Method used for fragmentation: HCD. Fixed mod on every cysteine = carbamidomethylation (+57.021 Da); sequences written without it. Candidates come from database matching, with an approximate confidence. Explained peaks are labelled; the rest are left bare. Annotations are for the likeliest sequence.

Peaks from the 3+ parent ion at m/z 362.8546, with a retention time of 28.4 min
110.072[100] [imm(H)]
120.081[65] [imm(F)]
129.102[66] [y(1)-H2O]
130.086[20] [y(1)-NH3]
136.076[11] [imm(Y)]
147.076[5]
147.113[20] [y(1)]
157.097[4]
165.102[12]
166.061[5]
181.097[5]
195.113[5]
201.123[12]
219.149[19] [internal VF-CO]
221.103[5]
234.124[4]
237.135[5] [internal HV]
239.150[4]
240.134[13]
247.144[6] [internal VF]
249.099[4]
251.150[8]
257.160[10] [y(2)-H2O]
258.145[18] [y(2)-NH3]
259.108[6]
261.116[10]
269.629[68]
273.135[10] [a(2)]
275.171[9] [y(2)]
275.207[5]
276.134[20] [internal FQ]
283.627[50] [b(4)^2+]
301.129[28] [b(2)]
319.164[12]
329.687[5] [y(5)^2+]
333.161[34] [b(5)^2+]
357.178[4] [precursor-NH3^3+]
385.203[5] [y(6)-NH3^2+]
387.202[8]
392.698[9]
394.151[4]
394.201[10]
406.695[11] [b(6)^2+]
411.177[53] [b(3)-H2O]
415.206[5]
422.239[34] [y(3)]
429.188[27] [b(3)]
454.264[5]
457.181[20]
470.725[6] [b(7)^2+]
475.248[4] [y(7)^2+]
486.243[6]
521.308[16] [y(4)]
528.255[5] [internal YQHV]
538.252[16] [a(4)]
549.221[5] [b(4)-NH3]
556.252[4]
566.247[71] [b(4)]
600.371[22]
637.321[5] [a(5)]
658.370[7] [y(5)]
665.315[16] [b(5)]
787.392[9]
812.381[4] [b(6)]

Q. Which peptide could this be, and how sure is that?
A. HYQHVFQK
Match probability: 99%
Lower-ranked matches: none

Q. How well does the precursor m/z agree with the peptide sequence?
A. From the calculated m/z, 362.8542, an error of +1.2 ppm follows.

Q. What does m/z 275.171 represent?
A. Ion: y(2). m/z: 275.171. Corresponds to the last 2 residues (QK), charge 1+.

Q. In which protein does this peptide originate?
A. Calpain-13 (CAPN13, Q6MZZ7), residues 572 to 579.

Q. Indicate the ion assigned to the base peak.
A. The peak at m/z 110.072 is imm(H): the immonium ion of histidine.